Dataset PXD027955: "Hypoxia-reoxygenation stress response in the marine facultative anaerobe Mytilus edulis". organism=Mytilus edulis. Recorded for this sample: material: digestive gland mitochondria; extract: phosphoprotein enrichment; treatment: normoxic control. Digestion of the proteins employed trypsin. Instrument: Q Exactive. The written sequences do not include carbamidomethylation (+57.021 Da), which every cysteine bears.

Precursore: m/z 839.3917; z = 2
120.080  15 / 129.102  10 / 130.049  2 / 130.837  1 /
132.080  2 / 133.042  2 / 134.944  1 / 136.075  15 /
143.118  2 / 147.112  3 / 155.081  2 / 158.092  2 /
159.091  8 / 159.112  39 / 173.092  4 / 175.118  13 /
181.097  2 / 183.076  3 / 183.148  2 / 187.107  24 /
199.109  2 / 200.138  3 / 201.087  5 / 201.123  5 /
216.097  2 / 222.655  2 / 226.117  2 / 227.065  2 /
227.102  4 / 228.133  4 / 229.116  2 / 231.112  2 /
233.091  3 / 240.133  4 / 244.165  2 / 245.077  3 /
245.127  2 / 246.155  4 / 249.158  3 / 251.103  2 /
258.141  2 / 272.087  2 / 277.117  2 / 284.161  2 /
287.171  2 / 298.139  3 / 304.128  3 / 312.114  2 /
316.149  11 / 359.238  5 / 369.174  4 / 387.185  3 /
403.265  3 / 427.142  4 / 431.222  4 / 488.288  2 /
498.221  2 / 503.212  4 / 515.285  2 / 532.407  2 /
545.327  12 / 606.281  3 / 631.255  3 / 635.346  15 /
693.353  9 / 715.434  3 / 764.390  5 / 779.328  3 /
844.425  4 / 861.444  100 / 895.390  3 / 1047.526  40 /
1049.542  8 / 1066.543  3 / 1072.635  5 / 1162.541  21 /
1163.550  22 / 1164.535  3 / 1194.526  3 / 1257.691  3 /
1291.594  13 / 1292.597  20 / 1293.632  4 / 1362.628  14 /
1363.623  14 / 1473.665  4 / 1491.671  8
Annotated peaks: y1 at 175.12 | y2 at 246.16 | y3 at 359.24 | y4 at 488.29 | y5 at 635.35 | y6 at 764.39 | y7 at 861.44 | y7^2 at 431.22 | y8 at 1047.53 | y9 at 1162.54 | y10 at 1291.59 | y11 at 1362.63 | y12 at 1491.67 | b2 at 187.11 | b3 at 316.15 | b4 at 387.19 | b6 at 631.26 | y1-NH3 at 158.09 | y7-NH3 at 844.43 | y12-H2O at 1473.67 | b3-H2O at 298.14 | b4-H2O at 369.17 | b5-H2O at 498.22 | a2 at 159.11 | int. EA-CO at 173.09 | int. EA-H2O at 183.08 | int. PE-CO at 199.11 | int. EA at 201.09 | int. VE-CO at 201.12 | int. PE at 227.10 | int. VE at 229.12 | int. Q(deam)D at 245.08 | int. EF at 277.12 | int. PEFE at 503.21 | F immonium at 120.08 | W immonium at 159.09 | y9 isotope at 1163.55 | y10 isotope at 1292.60 | y11 isotope at 1363.62
Call: SVEAQ(deam)DWPEFELAR, 99%
Intensity explained: 74%
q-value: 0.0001
Protein match: 3'(2'),5'-bisphosphate nucleotidase 1 (MEDL_40143, A0A8S3TD23)
Protein positions: 309-322